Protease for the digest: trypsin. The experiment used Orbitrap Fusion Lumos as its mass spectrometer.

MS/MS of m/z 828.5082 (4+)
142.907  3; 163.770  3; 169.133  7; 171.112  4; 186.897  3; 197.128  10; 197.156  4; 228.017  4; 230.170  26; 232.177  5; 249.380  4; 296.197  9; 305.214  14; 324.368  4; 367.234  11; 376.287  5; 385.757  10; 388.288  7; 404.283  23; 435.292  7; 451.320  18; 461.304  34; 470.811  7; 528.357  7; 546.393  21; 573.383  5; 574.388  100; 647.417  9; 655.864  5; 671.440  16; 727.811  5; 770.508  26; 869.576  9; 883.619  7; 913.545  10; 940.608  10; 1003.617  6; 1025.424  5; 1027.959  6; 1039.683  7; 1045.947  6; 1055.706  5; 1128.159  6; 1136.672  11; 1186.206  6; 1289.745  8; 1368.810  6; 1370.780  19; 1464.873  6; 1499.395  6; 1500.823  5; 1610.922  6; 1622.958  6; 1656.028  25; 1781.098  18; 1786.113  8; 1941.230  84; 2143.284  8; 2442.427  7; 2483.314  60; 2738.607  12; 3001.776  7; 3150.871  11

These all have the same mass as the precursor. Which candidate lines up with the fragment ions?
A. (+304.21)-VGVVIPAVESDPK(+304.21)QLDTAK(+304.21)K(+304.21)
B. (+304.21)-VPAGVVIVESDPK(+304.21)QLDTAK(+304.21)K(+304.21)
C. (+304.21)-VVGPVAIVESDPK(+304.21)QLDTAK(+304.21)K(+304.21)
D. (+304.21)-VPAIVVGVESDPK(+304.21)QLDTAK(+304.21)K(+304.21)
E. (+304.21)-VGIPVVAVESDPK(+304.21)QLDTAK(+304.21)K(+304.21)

E ((+304.21)-VGIPVVAVESDPK(+304.21)QLDTAK(+304.21)K(+304.21)). b and y ions that find a matching peak: 15 for A, 12 for B, 12 for C, 12 for D and 18 for E.

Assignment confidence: firm
Peak annotations:
| m/z | ion |
|---|---|
| 574.388 | b3 |
| 1941.230 | y9 |
| 461.304 | b2 |
| 770.508 | b5 |
| 404.283 | b1 |
| 546.393 | a3 |
| 1370.780 | b11 |
| 451.320 | y1 |
| 671.440 | b4 |
| 305.214 | tag ion |
| 367.234 | internal GIPV |
| 1136.672 | y12++ |
| 197.128 | internal PV |
| 940.608 | b7 |
| 296.197 | internal PVV |
| 869.576 | b6 |
| 2143.284 | y11 |
| 1039.683 | b8 |
| 528.357 | y4++ |
| 2442.427 | y14 |
| 883.619 | y2 |
| 169.133 | internal PV-CO |
| 1128.159 | y12-NH3++ |
| 1186.206 | y13++ |
| 376.287 | a1 |
| 1055.706 | y4 |
| 171.112 | internal GI |